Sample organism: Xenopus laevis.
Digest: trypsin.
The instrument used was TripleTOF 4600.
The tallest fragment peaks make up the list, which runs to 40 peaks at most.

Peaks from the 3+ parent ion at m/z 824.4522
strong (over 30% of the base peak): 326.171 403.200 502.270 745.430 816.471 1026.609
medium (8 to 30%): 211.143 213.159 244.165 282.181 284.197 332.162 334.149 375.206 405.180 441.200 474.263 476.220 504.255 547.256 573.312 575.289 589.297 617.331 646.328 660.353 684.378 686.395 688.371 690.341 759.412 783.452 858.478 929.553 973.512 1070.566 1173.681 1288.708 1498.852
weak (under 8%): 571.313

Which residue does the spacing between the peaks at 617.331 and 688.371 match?
For a gap of 71.040, the match is alanine (A), with residue mass 71.037.

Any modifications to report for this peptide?
None.

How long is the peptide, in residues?
Length: 24 residues.

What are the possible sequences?
1. IVAFADAAVDPIDFPIAPAYAVPK: firm

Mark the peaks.
y10 (1026.609), y7 (745.430), internal DPI (326.171), internal APAY (403.200), internal PAYAV (502.270), y8 (816.471), b8 (759.412), internal DPID (441.200), y9 (929.553), b10 (973.512), y12 (1288.708), b9 (858.478), b7 (688.371), y2 (244.165), internal PAY (332.162), b3 (284.197), internal AFAD (405.180), y11 (1173.681), internal PIA (282.181), b2 (213.159), b6 (617.331), b11 (1070.566), y14 (1498.852)

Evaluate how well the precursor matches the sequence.
The expected m/z is 824.4455, making the error +8.1 ppm.

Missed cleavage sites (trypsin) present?
It has none.

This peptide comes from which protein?
Acetyl-CoA acetyltransferase A, mitochondrial (acat1-a, Q6NU46), residues 305 to 328.

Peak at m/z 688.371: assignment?
m/z 688.371 represents b7, namely the first 7 residues (IVAFADA), charge 1+.